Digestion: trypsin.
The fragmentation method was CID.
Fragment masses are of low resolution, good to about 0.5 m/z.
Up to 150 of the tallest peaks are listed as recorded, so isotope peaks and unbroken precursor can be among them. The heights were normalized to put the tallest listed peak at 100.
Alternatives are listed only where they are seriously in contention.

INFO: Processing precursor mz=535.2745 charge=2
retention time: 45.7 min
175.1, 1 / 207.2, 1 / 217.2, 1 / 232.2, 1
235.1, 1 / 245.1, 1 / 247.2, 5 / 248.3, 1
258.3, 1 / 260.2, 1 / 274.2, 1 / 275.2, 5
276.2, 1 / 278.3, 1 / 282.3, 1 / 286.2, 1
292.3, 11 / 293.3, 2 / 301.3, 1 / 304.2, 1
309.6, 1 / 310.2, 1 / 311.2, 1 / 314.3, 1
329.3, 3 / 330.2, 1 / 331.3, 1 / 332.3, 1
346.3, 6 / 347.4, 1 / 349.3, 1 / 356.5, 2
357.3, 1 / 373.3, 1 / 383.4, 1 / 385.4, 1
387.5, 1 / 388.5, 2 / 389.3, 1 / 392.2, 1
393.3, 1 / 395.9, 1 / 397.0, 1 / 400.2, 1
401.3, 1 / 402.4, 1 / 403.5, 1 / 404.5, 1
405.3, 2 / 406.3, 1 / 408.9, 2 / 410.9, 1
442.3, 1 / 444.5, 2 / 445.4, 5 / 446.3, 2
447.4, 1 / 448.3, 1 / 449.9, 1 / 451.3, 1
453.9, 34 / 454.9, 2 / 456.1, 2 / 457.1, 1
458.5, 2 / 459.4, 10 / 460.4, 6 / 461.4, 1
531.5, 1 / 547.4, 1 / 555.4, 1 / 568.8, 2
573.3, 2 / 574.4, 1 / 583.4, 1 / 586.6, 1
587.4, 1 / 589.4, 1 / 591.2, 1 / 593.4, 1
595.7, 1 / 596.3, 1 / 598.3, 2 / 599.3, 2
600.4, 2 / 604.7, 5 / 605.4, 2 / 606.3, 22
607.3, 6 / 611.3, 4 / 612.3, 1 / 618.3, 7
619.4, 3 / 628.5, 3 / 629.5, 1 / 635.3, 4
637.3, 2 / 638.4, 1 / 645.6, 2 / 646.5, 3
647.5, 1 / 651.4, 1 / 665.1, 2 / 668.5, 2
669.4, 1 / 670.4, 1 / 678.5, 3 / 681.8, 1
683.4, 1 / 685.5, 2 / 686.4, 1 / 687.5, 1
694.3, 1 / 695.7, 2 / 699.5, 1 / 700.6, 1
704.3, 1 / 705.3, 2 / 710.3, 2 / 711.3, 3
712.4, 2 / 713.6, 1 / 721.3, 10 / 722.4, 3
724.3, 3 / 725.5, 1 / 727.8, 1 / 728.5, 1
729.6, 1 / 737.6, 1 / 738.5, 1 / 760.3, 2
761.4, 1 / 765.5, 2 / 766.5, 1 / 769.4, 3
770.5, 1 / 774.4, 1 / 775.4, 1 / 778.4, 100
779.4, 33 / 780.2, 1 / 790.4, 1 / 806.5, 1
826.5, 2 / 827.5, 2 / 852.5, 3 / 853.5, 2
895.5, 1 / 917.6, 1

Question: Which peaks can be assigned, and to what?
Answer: 346.3 y(3); 459.4 y(4); 606.3 y(5); 721.3 y(6); 778.4 y(7); 453.9 y(8)++; 292.3 b(2); 611.3 b(5); 724.3 b(6); 329.3 y(3)-NH3; 275.2 b(2)-NH3; 607.3 y(5) isotope; 612.3 b(5) isotope; 722.4 y(6) isotope; 725.5 b(6) isotope; 779.4 y(7) isotope

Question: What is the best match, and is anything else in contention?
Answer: YKGDFINGR
Conf.: confident, 99%

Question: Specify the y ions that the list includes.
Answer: y3, y4, y5, y6, y7 and y8.

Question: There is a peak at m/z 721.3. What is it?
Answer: m/z 721.3 is due to y(6), that is, the last 6 residues (DFINGR), charge 1+.

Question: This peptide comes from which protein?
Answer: N-succinylglutamate 5-semialdehyde dehydrogenase (B9G79_17635, A0A1Z3NCT5, Bdellovibrio bacteriovorus), residues 10 to 18; number of other genes with the same peptide: 1.